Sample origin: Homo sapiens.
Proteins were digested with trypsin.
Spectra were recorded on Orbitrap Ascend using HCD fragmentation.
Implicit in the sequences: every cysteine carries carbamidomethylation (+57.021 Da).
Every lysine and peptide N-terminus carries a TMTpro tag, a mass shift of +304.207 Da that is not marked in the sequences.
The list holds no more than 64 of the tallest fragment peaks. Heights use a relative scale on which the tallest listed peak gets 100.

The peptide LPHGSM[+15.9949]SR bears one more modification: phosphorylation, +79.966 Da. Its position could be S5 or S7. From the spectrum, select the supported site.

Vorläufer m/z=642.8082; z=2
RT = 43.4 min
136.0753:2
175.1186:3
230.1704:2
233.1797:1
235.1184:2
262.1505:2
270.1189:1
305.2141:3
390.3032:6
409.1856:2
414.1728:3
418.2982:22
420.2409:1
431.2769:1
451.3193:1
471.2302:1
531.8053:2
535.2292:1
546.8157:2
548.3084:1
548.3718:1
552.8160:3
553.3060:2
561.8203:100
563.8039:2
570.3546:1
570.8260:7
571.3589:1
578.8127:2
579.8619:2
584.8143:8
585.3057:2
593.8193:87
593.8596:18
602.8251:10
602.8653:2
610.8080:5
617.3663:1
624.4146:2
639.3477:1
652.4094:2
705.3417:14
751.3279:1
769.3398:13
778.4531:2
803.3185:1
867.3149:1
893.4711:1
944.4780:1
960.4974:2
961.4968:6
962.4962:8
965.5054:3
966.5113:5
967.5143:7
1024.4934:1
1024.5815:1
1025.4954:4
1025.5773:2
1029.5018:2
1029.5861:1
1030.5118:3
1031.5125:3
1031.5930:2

Site = S5; peptide = LPHGS[+79.9663]M[+15.9949]SR. S5, not S7, is consistent with y2 at 262.1505 and y3 at 409.1856.

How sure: 0.99
Peak annotations:
- 175.1186: y1
- 262.1505: y2
- 305.2141: whole tag
- 390.3032: a1
- 409.1856: y3
- 418.2982: b1
- 535.2292: y5-H3PO4
- 593.8193: prec-H3PO4^2+
- 610.8080: prec-CH4SO^2+
- 624.4146: a3
- 652.4094: b3
- 769.3398: y7-H3PO4
- 778.4531: b5-H3PO4
- 803.3185: y7-CH4SO
- 867.3149: y7